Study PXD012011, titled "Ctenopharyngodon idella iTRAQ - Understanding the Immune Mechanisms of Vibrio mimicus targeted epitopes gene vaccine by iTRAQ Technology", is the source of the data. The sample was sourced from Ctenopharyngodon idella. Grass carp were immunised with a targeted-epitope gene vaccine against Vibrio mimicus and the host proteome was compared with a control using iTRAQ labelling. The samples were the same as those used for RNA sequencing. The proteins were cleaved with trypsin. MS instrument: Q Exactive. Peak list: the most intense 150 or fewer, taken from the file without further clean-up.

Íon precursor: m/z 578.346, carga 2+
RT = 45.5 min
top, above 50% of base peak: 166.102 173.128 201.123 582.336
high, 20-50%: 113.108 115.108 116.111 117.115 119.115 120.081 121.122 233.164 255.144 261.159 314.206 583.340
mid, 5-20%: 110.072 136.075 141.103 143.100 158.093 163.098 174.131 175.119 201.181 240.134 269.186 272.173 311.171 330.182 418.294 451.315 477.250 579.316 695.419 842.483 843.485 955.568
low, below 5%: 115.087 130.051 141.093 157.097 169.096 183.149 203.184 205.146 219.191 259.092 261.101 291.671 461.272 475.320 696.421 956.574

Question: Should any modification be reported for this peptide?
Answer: Nope.

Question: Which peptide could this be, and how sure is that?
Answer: SILFIPAAAPR (almost certain)

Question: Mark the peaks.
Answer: 582.336 = y6, 173.128 = a2, 201.123 = b2, 314.206 = b3, 121.122 = tag reporter, 113.108 = tag reporter, 117.115 = tag reporter, 583.340 = y6 M+1, 116.111 = tag reporter, 115.108 = tag reporter, 255.144 = y2-NH3, 119.115 = tag reporter, 233.164 = int(LF-CO), 261.159 = int(LF), 842.483 = y8, 240.134 = int(PAA), 311.171 = int(PAAA), 695.419 = y7, 175.119 = y1, 174.131 = a2 M+1, 955.568 = y9, 141.103 = int(PA-CO), 843.485 = y8 M+1, 158.093 = y1-NH3, 272.173 = y2, 696.421 = y7 M+1, 169.096 = int(PA), 956.574 = y9 M+1, 291.671 = y6++, 461.272 = b4

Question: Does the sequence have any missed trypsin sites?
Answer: No.

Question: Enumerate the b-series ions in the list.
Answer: b2, b3 and b4.

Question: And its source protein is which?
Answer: Endoplasmin (Hsp90, D2KQI8), residues 386 to 396.

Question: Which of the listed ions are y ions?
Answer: y1, y2, y6, y7, y8 and y9.